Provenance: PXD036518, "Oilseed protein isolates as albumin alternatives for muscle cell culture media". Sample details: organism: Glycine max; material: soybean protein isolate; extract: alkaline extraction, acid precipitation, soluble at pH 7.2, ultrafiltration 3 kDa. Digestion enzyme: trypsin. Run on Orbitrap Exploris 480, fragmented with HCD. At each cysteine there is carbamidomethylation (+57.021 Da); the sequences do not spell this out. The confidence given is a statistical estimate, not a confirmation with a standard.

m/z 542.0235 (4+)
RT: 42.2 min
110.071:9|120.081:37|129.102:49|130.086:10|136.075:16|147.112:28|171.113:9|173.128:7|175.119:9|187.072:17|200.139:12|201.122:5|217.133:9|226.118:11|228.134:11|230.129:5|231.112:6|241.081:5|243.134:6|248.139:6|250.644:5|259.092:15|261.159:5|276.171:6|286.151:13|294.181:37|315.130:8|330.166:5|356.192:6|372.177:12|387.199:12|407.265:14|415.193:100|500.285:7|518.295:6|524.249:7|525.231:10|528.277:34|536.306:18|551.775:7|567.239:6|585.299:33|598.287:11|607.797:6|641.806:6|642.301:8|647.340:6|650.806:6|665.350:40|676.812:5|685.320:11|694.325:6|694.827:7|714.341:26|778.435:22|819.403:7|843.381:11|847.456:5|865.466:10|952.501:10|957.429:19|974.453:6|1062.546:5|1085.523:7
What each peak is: 147.11 is y_1 +K, 294.18 is y_2 +F, 407.27 is y_3 +I, 536.31 is y_4 +E, 665.35 is y_5 +E, 778.44 is y_6 +L, 865.47 is y_7 +S, 952.50 is y_8 +S, 819.40 is y_14 2+, 286.15 is b_2 +RE, 415.19 is b_3 +E, 528.28 is b_4 +I, 585.30 is b_5 +G, 714.34 is b_6 +E, 843.38 is b_7 +E, 957.43 is b_8 +N, 1085.52 is b_9 +K, 650.81 is b_11 2+ +QS, 694.33 is b_12 2+ +S, 129.10 is y_1-H2O, 130.09 is y_1-NH3, 276.17 is y_2-H2O, 518.30 is y_4-H2O, 647.34 is y_5-H2O, 847.46 is y_7-H2O, 1062.55 is y_9-H2O, 598.29 is b_10-H2O 2+, 641.81 is b_11-H2O 2+, 642.30 is b_11-NH3 2+, 685.32 is b_12-H2O 2+, 387.20 is a_3, 500.29 is a_4, 171.11 is internal IG, 173.13 is internal SL-CO, 187.07 is internal GE, 201.12 is internal SL, 241.08 is internal EE-H2O, 243.13 is internal EI, 259.09 is internal EE, 261.16 is internal IF, 330.17 is internal SLE, 372.18 is internal EEI, 120.08 is imm(F), 694.83 is b_12 2+ M+1
Putative peptide: REEIGEENKQSSLEEIFK (99%)
Theoretical neutral mass: 2164.0648 Da
Error: +0.0 ppm
Cleavages seen: 16 of 17
Organism: Glycine max
Precursor neutral mass: 2164.065 Da